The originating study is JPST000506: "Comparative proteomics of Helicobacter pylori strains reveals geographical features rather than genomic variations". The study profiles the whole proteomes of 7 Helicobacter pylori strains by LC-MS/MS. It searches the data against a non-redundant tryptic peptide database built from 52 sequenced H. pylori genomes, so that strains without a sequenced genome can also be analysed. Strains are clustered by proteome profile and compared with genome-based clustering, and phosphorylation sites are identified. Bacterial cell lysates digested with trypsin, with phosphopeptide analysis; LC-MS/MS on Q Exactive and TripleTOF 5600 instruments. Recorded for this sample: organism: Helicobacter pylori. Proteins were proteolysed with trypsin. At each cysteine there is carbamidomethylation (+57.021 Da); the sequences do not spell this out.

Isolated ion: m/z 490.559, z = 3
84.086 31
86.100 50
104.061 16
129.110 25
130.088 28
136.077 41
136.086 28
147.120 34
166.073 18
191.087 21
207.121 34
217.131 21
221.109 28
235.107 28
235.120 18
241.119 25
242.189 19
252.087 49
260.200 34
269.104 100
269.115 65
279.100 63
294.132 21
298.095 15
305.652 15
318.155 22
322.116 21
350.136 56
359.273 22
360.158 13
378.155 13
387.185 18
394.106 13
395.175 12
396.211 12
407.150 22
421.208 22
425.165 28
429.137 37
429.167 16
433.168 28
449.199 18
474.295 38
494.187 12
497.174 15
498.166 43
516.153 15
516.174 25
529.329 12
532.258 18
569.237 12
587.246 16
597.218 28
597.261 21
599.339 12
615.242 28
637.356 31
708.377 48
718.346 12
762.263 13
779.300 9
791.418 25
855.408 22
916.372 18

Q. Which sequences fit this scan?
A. MHCSVM(ox)AYDVIK
Probability correct: 99%
Lower-ranked matches: nothing close

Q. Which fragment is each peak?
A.
- 130.088: y1-NH3
- 136.077: immonium Y
- 242.189: y2-H2O
- 260.200: y2
- 269.104: b2
- 350.136: internal-AYD
- 429.137: b3
- 474.295: y4
- 497.174: internal-M(ox)AYD
- 498.166: b4-H2O
- 516.174: b4
- 587.246: a5
- 597.218: b5-H2O
- 615.242: b5
- 637.356: y5
- 762.263: b6